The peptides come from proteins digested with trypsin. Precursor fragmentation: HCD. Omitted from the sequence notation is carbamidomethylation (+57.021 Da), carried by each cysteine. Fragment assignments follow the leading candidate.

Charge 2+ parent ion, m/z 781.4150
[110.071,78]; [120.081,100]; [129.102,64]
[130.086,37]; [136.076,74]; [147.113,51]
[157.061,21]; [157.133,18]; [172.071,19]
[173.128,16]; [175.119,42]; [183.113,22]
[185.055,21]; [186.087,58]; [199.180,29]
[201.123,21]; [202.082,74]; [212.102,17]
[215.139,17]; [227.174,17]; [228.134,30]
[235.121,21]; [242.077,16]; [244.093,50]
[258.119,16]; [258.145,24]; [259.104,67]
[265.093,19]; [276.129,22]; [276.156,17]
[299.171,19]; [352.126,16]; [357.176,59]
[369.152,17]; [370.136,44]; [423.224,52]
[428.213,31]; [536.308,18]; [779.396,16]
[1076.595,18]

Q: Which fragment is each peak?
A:
m/z 147.113: y1
m/z 276.156: y2
m/z 423.224: y3
m/z 536.308: y4
m/z 779.396: y6
m/z 1076.595: y9
m/z 202.082: b2
m/z 259.104: b3
m/z 129.102: y1-H2O
m/z 130.086: y1-NH3
m/z 258.145: y2-H2O
m/z 185.055: b2-NH3
m/z 242.077: b3-NH3
m/z 369.152: b4-H2O
m/z 370.136: b4-NH3
m/z 172.071: int. NG
m/z 186.087: int. GQ
m/z 228.134: int. QV
m/z 244.093: int. NE
m/z 299.171: int. AIN
m/z 357.176: int. INE
m/z 428.213: int. AINE
m/z 120.081: imm(F)

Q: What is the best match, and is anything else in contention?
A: SNGQVLAINEIFEK (0.99)

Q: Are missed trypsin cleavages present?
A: None present.

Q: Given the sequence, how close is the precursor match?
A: Calculated m/z 781.4147 implies an error of +0.4 ppm.

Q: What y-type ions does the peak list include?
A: y1, y2, y3, y4, y6 and y9.

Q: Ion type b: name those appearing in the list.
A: b2 and b3.